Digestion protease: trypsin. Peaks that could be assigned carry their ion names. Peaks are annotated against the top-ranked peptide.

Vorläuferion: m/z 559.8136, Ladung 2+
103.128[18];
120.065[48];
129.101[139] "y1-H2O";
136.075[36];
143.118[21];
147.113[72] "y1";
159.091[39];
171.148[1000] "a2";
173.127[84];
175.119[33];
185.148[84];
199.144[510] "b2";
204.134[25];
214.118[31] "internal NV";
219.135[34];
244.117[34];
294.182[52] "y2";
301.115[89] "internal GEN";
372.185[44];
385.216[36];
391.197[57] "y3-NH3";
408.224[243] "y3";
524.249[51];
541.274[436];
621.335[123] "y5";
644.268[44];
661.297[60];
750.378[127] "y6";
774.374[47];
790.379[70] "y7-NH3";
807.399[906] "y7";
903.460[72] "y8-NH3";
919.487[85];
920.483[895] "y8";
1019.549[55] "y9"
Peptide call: VVIGENVNFK [firm]
PTMs: none
Formula: C51H83N13O15
Precursor mass error: -0.5 ppm
Matched intensity: 78%
Order not shown by the fragments: N6-V7